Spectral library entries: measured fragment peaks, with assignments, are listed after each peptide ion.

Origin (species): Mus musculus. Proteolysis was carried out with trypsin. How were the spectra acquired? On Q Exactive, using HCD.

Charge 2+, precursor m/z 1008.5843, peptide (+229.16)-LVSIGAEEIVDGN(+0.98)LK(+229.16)
173.1496 = 303,
175.1562 = 203,
176.1595 = 423,
186.1527 = 420,
188.1595 = 518,
229.1653 = 164,
229.1848 = 142,
230.1699 = 7461 = cleaved tag,
248.1805 = 173,
259.0923 = 167 = internal EE,
315.2589 = 1959 = a1,
331.2336 = 119,
332.2329 = 129,
334.2411 = 125,
342.2508 = 136,
342.2705 = 131,
343.2538 = 4368 = b1,
345.1965 = 168,
359.2489 = 104 = y1-NH3,
376.2752 = 2703 = y1,
387.1513 = 111 = internal GAEE,
414.3272 = 699 = a2,
442.3223 = 2659 = b2,
485.3640 = 138,
488.3576 = 255,
489.3593 = 10000 = y2,
499.3445 = 172,
500.2357 = 114,
501.3591 = 448 = a3,
511.3438 = 1006 = b3-H2O,
529.3543 = 2749 = b3,
558.3818 = 151,
587.3624 = 105 = y3-NH3,
596.4322 = 122,
604.3858 = 460 = y3,
614.4425 = 510 = a4,
624.4274 = 538 = b4-H2O,
642.4382 = 728 = b4,
661.4073 = 2228 = y4,
699.4596 = 1132 = b5,
742.5016 = 141 = a6,
770.4965 = 531 = b6,
776.4347 = 348 = y5,
871.5471 = 105 = a7,
875.5019 = 289 = y6,
899.5385 = 619 = b7,
988.5872 = 106 = y7,
1000.5901 = 133 = a8,
1028.5812 = 962 = b8,
1141.6664 = 355 = b9,
1240.7347 = 118 = b10,
1355.7539 = 236 = b11,
1356.7632 = 240 = b11 isotope,
1374.7299 = 217 = y11,
1527.8087 = 212 = b13
Confidence: 0.99